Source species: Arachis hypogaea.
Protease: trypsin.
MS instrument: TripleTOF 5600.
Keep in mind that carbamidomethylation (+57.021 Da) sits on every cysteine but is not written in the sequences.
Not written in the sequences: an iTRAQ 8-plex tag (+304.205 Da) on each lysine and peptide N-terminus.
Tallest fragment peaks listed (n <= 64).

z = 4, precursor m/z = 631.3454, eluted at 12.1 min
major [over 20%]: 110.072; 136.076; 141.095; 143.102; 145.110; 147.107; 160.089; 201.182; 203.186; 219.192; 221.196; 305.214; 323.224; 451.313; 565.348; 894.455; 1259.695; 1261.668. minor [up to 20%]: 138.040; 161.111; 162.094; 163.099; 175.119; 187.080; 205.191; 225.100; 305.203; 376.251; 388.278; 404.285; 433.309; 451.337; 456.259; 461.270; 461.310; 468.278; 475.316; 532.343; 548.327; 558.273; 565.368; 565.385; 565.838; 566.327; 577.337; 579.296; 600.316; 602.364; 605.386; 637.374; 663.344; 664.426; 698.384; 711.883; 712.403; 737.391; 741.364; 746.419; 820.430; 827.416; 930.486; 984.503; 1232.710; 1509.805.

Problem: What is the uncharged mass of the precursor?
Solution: 2521.352 Da, where the mass equals 4 times (m/z − 1.00728).

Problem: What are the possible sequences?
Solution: YKTEEYSYDAVNK
How sure: firm, 99%

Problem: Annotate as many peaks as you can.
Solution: 136.076 -> imm Y | 451.313 -> y1 | 894.455 -> b9²⁺ | 1259.695 -> b5 | 305.214 -> whole tag | 468.278 -> b1 | 565.838 -> b4²⁺ | 711.883 -> b6²⁺ | 1509.805 -> b7 | 664.426 -> y3 | 548.327 -> y2-NH3 | 433.309 -> y1-H2O | 565.368 -> y2

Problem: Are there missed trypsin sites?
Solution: 1, located after K2.